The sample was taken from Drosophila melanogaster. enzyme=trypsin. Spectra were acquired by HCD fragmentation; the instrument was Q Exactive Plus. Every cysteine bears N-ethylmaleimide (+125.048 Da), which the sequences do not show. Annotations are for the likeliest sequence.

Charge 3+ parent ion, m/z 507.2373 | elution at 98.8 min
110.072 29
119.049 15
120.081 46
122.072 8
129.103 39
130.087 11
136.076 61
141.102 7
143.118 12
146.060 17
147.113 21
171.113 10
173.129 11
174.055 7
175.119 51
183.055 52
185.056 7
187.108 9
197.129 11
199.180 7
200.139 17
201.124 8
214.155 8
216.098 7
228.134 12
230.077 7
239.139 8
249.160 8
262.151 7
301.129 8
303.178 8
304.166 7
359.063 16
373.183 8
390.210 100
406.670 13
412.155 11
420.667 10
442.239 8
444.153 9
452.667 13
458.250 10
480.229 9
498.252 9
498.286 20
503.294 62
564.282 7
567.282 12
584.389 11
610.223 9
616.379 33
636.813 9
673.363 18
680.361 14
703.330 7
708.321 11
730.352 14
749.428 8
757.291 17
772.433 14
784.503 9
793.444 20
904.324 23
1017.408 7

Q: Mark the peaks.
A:
m/z 390.210: y3+
m/z 503.294: y4+
m/z 175.119: y1+
m/z 120.081: immonium F
m/z 616.379: y5+
m/z 110.072: immonium H
m/z 904.324: b7+
m/z 757.291: b6+
m/z 452.667: b7++
m/z 173.129: int LS-CO
m/z 610.223: b5+
m/z 444.153: b7-NH3++
m/z 636.813: y10-H2O++
m/z 201.124: int LS
m/z 303.178: y2+
m/z 373.183: y3-NH3+
m/z 1017.408: b8+
m/z 216.098: int SQ
m/z 703.330: y11++
m/z 230.077: b2+

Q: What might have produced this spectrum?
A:
- NDQHDFM[Oxidation]LLSQR, high

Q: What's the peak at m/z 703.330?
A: That's y11++ at m/z 703.330, in other words the last 11 residues (DQHDFMLLSQR), charge 2+.